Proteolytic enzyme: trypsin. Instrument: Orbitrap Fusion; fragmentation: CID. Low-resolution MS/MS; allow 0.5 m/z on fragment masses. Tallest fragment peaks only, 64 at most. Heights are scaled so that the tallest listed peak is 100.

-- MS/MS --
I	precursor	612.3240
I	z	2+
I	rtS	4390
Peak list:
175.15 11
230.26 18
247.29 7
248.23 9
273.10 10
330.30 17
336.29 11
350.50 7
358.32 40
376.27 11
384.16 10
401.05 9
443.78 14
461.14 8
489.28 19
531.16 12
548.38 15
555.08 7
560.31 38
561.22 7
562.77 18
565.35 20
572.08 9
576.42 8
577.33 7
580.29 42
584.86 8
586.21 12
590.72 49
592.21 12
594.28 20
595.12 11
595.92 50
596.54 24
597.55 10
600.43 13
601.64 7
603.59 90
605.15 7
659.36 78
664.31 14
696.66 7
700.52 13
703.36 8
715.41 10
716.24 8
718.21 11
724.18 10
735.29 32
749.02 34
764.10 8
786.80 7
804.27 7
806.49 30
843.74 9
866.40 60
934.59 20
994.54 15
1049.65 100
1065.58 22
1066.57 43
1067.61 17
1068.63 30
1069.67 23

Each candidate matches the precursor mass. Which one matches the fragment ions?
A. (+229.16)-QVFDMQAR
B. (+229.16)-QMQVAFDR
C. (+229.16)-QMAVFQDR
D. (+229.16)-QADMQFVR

C = (+229.16)-QMAVFQDR. The number of matched b and y ions is 5 for A, 8 for B, 12 for C and 4 for D.

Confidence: 99%
Annotated peaks: b7 1049.65, precursor-H2O²⁺ 603.59, b4 659.36, y7 866.40, b1 358.32, b3 560.31, y6 735.29, b5 806.49, y4 565.35, b6 934.59, b2 489.28, a1 330.30, y5 664.31, y1 175.15, b3+i 561.22